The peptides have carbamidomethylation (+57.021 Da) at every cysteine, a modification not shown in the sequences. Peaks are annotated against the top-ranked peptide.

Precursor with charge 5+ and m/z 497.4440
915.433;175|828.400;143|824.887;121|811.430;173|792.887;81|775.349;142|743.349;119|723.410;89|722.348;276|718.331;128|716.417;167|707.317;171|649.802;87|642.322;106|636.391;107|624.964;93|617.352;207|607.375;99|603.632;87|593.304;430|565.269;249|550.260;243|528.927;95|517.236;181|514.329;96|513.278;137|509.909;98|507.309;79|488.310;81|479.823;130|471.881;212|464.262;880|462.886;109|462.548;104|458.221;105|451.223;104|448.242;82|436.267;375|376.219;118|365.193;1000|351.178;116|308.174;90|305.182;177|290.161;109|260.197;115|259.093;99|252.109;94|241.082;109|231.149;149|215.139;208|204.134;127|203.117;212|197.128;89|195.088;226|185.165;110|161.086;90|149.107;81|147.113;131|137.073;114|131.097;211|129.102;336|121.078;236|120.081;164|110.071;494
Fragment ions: y1 +K at 147.113 | y2 +G at 204.134 | y3 +T at 305.182 | y4 +A at 376.219 | y5 +H at 513.278 | y6 +E at 642.322 | y7 +W at 828.400 | y8 +S at 915.433 | y8++ at 458.221 | y11++ +VM(ox)H at 649.802 | y12++ +H at 718.331 | y13++ +N at 775.349 | y13+++ at 517.236 | y14++ +V at 824.887 | y14+++ at 550.260 | b2 +HG at 195.088 | b3 +L at 308.174 | b4 +G at 365.193 | b5 +V at 464.262 | b6 +E at 593.304 | b7 +E at 722.348 | y1-H2O at 129.102 | y13-CH4SO++ at 743.349 | y14-CH4SO++ at 792.887 | b3-H2O at 290.161 | a5 at 436.267 | internal-EE-H2O at 241.082 | internal-NH at 252.109 | internal-EE at 259.093 | internal-VNH at 351.178 | imm H at 110.071
Candidate sequences:
- HGLGVEEIVNHVM(ox)HSWEHATGK, probability 99%
Mods: oxidation on M13
Formula: C108H163N33O33S
Intensity explained: 61%
Protein match: Urease accessory protein G (UREG, O64700)
Precursor neutral mass: 2482.184 Da
Order taken from the database: H1-G2, V12-H14

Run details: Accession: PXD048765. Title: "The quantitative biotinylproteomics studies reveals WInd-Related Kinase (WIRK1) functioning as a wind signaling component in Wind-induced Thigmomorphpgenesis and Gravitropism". Sample species: Arabidopsis thaliana. Arabidopsis transgenic plants expressing TurboID alone or fused to MKK1 or MKK2 were grown with biotin and estradiol, given a short wind treatment, and analysed by proximity-labeling biotinylproteomics with 15N/14N metabolic labeling. The aim was to find proteins near MKK1 and MKK2 in wind force signaling. Sample conditions: material: aerial parts; treatment: wind 4 m/s for 5 min; genotype: MKK1-TurboID transgenic. Measured on Orbitrap Fusion Lumos.